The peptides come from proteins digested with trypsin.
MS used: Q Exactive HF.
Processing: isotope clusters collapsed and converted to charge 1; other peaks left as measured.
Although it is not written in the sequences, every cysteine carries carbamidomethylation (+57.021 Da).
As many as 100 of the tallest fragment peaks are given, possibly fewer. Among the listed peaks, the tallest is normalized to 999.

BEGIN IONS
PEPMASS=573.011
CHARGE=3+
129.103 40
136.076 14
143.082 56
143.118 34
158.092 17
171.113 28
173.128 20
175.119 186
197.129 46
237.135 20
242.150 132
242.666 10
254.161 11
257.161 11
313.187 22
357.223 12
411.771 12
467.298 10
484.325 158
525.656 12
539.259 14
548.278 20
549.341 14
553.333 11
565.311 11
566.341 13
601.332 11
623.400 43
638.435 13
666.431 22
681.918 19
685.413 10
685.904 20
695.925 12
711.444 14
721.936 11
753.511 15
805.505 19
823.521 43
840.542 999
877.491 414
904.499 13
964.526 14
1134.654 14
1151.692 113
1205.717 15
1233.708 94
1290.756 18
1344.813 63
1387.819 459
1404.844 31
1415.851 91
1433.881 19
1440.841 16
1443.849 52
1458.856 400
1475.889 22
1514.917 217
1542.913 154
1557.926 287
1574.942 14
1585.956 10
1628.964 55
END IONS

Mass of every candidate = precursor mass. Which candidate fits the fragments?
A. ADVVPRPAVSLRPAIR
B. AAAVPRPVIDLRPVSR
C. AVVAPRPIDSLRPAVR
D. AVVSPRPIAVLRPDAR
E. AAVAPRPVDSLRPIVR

Best fit: E

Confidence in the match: near certain, 99%
Explained peaks: b2 = 143.08, internal AV-28 = 143.12, y1-17 = 158.09, internal AV = 171.11, y1 = 175.12, internal PV = 197.13, b3 = 242.15, y4^2 = 242.67, internal PR = 254.16, y2-17 = 257.16, b4 = 313.19, internal SLR = 357.22, y7-18^2 = 411.77, y4-17 = 467.30, y4 = 484.33, y14^3 = 525.66, internal PRPVD = 565.31, b6 = 566.34, y5-17 = 623.40, y6 = 753.51, y7-17 = 823.52, y7 = 840.54, b9 = 877.49, b10 = 964.53, y10-17 = 1134.65, y10 = 1151.69, a12 = 1205.72, b12 = 1233.71, y11-17 = 1290.76, y12-17 = 1387.82, y12 = 1404.84, a14 = 1415.85, b14 = 1443.85, y13-17 = 1458.86, y13 = 1475.89, a15 = 1514.92, b15 = 1542.91, y14-17 = 1557.93, y14 = 1574.94, y15-17 = 1628.96